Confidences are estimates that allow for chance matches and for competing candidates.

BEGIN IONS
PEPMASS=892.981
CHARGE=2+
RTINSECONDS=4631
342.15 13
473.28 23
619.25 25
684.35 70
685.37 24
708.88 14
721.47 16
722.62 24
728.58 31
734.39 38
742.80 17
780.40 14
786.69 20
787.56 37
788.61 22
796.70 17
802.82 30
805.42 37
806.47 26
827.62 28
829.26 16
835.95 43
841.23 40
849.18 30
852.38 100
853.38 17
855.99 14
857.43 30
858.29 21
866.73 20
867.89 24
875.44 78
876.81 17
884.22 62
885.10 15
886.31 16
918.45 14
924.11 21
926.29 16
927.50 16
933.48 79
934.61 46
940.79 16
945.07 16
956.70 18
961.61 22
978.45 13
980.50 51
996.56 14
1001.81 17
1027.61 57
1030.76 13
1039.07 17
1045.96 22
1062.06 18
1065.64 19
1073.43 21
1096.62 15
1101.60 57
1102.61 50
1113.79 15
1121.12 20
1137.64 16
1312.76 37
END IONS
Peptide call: VILAHVTAQPAPNPEDL
Estimated confidence: 0.99
Close rivals: none found
Modifications: none | Formula: C80H129N21O25 | Calculated mass: 1783.9468 Da | Explained intensity: 38% | Backbone bonds with an ion: 5 of 16 | Organism: Bos taurus | Measured neutral mass: 1783.947 Da | Order taken from the database: V1-T7, P10-A11, P12-N13, P14-L17
Peaks accounted for:
- 473.28: y4
- 684.35: y6
- 685.37: y6 isotope
- 734.39: b7
- 805.42: b8
- 852.38: y8
- 853.38: y8 isotope
- 884.22: prec-H2O 2+
- 933.48: b9
- 934.61: b9 isotope
- 980.50: y9
- 1101.60: b11
- 1102.61: b11 isotope
- 1312.76: b13

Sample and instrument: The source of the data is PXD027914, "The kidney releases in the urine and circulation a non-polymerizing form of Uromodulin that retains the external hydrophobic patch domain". Sample source (organism): Homo sapiens. Sample conditions: method: Orbitrap Fusion Lumos, chymotrypsin digest, CID. Proteolysis: chymotrypsin. Fragmentation was carried out by CID. Fragment m/z values are accurate only to about 0.5.